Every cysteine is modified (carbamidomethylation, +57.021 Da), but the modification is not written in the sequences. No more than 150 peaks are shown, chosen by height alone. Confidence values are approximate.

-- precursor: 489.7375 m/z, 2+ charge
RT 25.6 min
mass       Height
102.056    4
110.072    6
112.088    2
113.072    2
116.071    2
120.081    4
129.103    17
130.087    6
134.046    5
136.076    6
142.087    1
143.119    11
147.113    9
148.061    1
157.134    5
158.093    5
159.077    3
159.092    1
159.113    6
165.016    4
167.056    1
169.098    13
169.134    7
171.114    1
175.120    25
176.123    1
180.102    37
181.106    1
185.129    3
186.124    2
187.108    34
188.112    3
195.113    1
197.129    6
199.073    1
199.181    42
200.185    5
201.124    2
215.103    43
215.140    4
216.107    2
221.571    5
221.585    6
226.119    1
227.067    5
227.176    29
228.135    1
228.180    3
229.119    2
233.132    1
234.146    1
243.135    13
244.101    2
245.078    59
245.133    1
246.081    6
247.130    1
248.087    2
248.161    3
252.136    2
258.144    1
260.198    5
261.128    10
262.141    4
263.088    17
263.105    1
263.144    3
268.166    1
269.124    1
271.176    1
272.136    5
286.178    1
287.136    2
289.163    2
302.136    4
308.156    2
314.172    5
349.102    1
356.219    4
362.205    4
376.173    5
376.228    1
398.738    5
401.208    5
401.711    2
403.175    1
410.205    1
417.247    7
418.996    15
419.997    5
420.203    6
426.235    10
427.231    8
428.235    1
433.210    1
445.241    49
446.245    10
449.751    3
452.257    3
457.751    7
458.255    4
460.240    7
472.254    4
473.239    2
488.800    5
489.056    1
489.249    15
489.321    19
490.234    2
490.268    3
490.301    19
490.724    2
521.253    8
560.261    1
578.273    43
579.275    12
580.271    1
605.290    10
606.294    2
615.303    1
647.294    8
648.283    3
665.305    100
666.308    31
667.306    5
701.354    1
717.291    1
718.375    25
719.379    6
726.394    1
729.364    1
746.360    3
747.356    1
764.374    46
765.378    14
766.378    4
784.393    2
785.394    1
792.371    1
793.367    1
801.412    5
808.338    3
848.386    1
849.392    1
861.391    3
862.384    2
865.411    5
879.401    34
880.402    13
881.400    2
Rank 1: VDVSGTMNR (confidence 99%)
Modifications: none; Calculated monoisotopic mass: 977.4600 Da; Mass error: +0.4 ppm; From protein: Heat shock 70 kDa protein 4 (HSPA4, P34932); Location: 295-303; Organism: Homo sapiens; Precursor neutral mass: 977.460 Da; Order not shown by the fragments: none
Ions assigned: y1 175.120 | y2 289.163 | y3 420.203 | y4 521.253 | y4++ 261.128 | y5 578.273 | y6 665.305 | y7 764.374 | y8 879.401 | b2 215.103 | b3 314.172 | b4 401.208 | y1-NH3 158.093 | y2-NH3 272.136 | y3-NH3 403.175 | y5-H2O 560.261 | y6-H2O 647.294 | y6-NH3 648.283 | y7-H2O 746.360 | y8-H2O 861.391 | a2 187.108 | a3 286.178 | internal GT 159.077 | internal DVS 302.136 | imm R-NH3 112.088 | y1 iso1 176.123 | a2 iso1 188.112 | b2 iso1 216.107 | y5 iso1 579.275 | y6 iso1 666.308 | y6 iso2 667.306 | y7 iso1 765.378 | y7 iso2 766.378 | y8 iso1 880.402 | y8 iso2 881.400

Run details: The sample was prepared from Homo sapiens. Conditions of this sample: material: bladder tissue; method: LC-MS/MS, Q Exactive HF. Peptide fragmentation: HCD.